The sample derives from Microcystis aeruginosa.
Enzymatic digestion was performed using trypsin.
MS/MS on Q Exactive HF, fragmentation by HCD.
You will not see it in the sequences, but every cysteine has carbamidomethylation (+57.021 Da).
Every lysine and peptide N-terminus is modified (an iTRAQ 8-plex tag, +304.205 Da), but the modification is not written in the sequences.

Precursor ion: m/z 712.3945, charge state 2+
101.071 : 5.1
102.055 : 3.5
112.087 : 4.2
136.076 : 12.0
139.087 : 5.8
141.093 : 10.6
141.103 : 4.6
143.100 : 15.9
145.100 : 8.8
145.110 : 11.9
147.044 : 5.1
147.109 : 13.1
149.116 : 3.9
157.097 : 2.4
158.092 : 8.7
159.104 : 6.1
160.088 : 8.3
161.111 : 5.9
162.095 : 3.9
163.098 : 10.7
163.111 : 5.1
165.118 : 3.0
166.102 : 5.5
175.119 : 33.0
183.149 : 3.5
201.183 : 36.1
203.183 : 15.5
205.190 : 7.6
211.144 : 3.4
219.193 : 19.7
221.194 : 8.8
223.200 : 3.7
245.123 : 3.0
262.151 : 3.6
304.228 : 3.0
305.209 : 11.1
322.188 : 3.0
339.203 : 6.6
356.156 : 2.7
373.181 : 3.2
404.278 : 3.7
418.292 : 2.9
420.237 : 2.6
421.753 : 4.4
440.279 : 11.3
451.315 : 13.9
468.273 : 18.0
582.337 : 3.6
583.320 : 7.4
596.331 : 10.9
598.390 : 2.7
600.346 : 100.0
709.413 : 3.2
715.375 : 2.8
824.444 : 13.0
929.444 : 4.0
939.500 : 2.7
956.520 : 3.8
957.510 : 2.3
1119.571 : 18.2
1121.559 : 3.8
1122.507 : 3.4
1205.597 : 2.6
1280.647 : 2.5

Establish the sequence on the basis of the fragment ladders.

The precursor at m/z 712.3945 with charge 2+ has a neutral mass of 1422.774 Da.

y series | from C-terminus | start H2O + H+ (19.018):
y1 175.119: +156.101 = R
y2 262.151: +87.032 = S
y 600.346: +338.195 = a gap of unknown composition
y 715.375: +115.029 = D
y 956.520: +241.145 = maybe L/I + Q; order not shown
Whole peptide (MH+) minus the last y ion: 467.26 = Y with the terminal +304.21

b series, N-terminal residue first, counted from a proton (1.007):
b1 468.273: +467.266 = Y with the terminal +304.21
b2 596.331: +128.058 = Q
b3 709.413: +113.082 = L/I
b4 824.444: +115.031 = D

These steps get as far as YQLD[338.195 Da]SR, leaving the gaps open. L is written for L/I.

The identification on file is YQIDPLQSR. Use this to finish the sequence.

338.195: PLQ, 338.195 by calculation
Calculated mass 1422.777 Da; observed 1422.774 Da.

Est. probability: 99%
Fragment annotation:
imm Q	101.071
imm R-NH3	112.087
imm Y	136.076
y1-NH3	158.092
y1	175.119
int PL-CO	183.149
int PL	211.144
y2-NH3	245.123
y2	262.151
int PLQ	339.203
y3-NH3	373.181
a1	440.279
b1	468.273
y5-H2O	582.337
y5-NH3	583.320
b2	596.331
y5	600.346
b3	709.413
y6	715.375
b4	824.444
y8-NH3	939.500
y8	956.520